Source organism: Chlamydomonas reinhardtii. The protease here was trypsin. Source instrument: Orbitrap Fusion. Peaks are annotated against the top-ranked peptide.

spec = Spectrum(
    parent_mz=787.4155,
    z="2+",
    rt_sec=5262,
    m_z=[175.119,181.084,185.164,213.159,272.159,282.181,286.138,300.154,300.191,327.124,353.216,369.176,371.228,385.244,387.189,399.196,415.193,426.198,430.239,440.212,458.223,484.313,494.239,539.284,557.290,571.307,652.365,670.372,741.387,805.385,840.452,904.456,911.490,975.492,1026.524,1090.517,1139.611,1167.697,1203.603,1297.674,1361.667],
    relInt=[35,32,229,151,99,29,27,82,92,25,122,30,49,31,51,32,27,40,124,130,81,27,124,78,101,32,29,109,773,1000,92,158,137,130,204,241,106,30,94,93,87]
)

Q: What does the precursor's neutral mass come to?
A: M = (m/z − 1.00728) × 2 = 1572.816 Da.

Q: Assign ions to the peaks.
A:
175.119,y1
494.239,y4
805.385,y7
904.456,y8
975.492,y9
1090.517,y10
1203.603,y11
1361.667,y13
213.159,b2
300.191,b3
371.228,b4
484.313,b5
670.372,b7
430.239,y4-64
741.387,y7-64
840.452,y8-64
911.490,y9-64
1026.524,y10-64
1139.611,y11-64
1297.674,y13-64
282.181,b3-18
353.216,b4-18
652.365,b7-18
185.164,a2
272.159,int SAL
286.138,int DAV
300.154,int ALD
387.189,int SALD

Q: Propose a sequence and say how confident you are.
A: LVSALDAVPVDTM[Oxidation]AR
Match confidence: 0.99
Other possibilities: -

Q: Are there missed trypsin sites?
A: The peptide contains none.

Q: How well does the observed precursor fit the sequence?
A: We calculate m/z 787.4163, so the error is -1.1 ppm.

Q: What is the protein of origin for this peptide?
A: Uncharacterized protein (CHLRE_17g700250v5, A0A2K3CNV8), residues 48 to 62.

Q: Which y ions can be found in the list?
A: y1, y4, y7, y8, y9, y10, y11 and y13.